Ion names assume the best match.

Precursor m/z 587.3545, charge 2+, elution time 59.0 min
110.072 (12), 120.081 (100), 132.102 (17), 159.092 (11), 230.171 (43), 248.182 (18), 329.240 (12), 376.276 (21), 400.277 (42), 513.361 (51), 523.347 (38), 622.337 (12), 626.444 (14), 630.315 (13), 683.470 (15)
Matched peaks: 513.36 (b3), 230.17 (intact tag), 400.28 (b2), 132.10 (y1), 683.47 (b5), 626.44 (b4), 329.24 (b1)
Interpretation: [+229.1629]-VAIIGGGTSGL - 0.99
Modified residues: a TMT 6/10/11-plex tag on the N-terminus
Chemical formula: C49[13C]4H93N12[15N]O16
Precursor mass error: -2.0 ppm
Backbone bonds with an ion: 6 of 10
Precursor neutral mass: 1172.694 Da
Cleavage: one end was not made by the enzyme
Residues the ladder does not order: G6-G10

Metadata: Biological source: Danio rerio. Sample details: material: liver; time: 21 days exposure. The protease here was trypsin. These spectra were measured on Q Exactive.